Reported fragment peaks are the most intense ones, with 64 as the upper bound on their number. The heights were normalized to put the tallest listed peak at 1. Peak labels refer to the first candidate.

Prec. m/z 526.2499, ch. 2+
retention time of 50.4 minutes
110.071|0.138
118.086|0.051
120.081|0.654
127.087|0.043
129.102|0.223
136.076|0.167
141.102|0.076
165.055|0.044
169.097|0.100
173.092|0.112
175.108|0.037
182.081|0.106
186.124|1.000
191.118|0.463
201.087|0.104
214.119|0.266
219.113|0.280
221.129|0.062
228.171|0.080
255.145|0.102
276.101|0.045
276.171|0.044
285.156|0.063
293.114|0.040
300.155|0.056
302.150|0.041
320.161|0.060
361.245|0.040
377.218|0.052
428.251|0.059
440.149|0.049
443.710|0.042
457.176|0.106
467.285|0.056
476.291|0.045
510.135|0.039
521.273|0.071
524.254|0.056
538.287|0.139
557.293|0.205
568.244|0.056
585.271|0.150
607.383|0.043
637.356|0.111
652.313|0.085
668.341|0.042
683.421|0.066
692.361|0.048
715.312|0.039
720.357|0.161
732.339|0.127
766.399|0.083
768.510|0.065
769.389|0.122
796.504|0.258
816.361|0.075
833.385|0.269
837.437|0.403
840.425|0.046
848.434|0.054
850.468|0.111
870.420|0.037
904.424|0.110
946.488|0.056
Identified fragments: F immonium (120.081), Y immonium (136.076), y1 (182.081), a2 (191.118), b2 (219.113), y2-NH3 (293.114), b3-H2O (302.150), b3 (320.161), internal TFK (377.218), y3-NH3 (440.149), y7-H2O 2+ (443.710), y3 (457.176), y4-CH4SO (521.273), internal TFKM[+15.9949] (524.254), y4-NH3 (568.244), y4 (585.271), y5-CH4SO (668.341), y5-NH3 (715.312), y5 (732.339), y6-CH4SO (769.389), y6-NH3 (816.361), y6 (833.385), y7-CH4SO (840.425), b7 (870.420), y7 (904.424)
Rank 1: FATFKM[+15.9949]QY
Confidence: 99%
Calculated monoisotopic mass: 1050.4845 Da
Precursor error: +0.8 ppm
Explained intensity: 41%
Bond coverage: 6 of 7
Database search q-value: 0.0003
Protein match: WD repeat-containing protein 82 (WDR82, Q6UXN9)
Residues: 184-191
Residues whose order the peaks leave open: M6-Q7
Probably mixed in: NVAEVKEYV (2+), giving y1 (118.086), b2 (214.119), b3 (285.156), y4 (538.287), y5 (637.356), y6 (766.399), y7 (837.437)

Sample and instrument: Species sampled: Homo sapiens. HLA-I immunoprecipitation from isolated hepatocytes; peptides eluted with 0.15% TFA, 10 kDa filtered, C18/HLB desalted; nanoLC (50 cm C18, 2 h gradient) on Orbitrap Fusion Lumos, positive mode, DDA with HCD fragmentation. Experimental condition: extract: HLA-I bound peptides (immunoprecipitation). Peptides analyzed as is, no protease digest. Acquisition details: instrument Orbitrap Fusion Lumos, fragmentation HCD.